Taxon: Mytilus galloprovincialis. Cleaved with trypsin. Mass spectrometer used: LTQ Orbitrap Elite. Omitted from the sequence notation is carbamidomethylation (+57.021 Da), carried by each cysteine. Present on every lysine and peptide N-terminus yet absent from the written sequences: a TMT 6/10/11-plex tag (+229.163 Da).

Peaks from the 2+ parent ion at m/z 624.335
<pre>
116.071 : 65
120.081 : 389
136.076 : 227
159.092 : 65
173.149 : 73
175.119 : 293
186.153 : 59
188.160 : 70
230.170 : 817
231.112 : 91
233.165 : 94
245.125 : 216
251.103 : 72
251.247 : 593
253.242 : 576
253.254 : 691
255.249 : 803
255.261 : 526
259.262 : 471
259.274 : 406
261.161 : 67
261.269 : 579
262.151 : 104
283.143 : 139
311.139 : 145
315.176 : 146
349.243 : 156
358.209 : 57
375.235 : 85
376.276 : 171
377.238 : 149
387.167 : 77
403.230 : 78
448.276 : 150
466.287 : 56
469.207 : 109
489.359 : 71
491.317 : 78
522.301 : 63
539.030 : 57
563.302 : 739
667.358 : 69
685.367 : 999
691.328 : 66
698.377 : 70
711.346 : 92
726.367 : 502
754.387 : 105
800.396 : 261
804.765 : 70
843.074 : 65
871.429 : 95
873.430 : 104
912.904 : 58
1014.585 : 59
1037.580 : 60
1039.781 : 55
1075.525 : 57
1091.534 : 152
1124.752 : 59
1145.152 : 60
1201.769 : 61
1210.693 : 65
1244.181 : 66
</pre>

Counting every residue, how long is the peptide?
8 residues.

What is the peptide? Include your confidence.
FAN[Deamidated]YFLSR 0.99

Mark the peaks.
120.081 is imm(F) | 136.076 is imm(Y) | 175.119 is y1 | 230.170 is tag ion | 245.125 is y2-NH3 | 262.151 is y2 | 349.243 is a1 | 358.209 is y3-NH3 | 375.235 is y3 | 377.238 is b1 | 448.276 is b2 | 522.301 is y4 | 563.302 is b3 | 667.358 is y5-H2O | 685.367 is y5 | 726.367 is b4 | 800.396 is y6 | 871.429 is y7 | 873.430 is b5

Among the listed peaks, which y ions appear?
y1, y2, y3, y4, y5, y6 and y7.

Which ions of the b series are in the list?
b1, b2, b3, b4 and b5.

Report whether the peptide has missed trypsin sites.
No missed cleavages.

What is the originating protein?
Dolichyl-diphosphooligosaccharide--protein glycosyltransferase subunit 2 (MGAL_10B046486, A0A8B6DX16), residues 232 to 239.